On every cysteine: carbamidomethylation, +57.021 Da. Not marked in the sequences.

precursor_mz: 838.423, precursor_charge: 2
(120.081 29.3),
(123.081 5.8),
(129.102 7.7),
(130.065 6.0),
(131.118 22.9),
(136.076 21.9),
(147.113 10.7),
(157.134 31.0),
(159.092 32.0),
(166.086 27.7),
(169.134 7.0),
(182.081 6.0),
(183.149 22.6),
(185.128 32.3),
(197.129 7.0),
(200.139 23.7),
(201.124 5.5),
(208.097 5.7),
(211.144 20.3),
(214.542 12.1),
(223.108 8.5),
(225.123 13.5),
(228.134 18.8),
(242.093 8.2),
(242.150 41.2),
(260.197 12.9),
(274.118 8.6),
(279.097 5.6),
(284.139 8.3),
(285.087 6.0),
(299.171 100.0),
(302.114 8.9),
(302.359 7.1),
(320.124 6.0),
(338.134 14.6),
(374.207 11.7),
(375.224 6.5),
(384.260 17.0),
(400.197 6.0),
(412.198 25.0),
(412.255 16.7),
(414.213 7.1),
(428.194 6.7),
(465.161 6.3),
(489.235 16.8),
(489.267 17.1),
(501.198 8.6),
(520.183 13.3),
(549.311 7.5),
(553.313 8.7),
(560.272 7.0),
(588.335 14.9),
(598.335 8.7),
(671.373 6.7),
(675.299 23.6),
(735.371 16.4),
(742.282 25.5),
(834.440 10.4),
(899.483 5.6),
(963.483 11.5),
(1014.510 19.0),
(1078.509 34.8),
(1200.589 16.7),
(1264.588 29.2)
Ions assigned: 147.113 [y1+ +K], 260.197 [y2+ +L], 375.224 [y3+ +D], 489.267 [y4+ +N], 588.335 [y5+ +V], 735.371 [y6+ +M[Oxidation]], 834.440 [y7+ +V], 963.483 [y8+ +E], 1078.509 [y9+ +D], 1264.588 [y10+ +W], 185.128 [b2+ +AL], 299.171 [b3+ +N], 412.255 [b4+ +L], 598.335 [b5+ +W], 129.102 [y1-H2O+], 671.373 [y6-CH4SO+], 899.483 [y8-CH4SO+], 1014.510 [y9-CH4SO+], 1200.589 [y10-CH4SO+], 157.134 [a2+], 384.260 [a4+], 414.213 [internal NLW], 159.092 [immonium W]
Suggested sequence: ALNLWDEVM[Oxidation]VNDLK (near certain, 99%)
PTMs: oxidation on M9
Molecular formula: C74H118N18O24S
Calculated mass: 1674.8287 Da
Matched intensity: 46%
Bond coverage: 12 of 13
Precursor neutral mass: 1674.831 Da

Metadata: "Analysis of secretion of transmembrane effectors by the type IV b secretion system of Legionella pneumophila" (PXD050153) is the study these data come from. The sample analysed here came from Legionella pneumophila. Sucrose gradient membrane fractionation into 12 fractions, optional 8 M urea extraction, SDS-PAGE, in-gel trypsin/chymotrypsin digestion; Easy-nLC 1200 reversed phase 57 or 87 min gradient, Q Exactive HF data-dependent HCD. Cleaved with trypsin. The fragmentation method was HCD.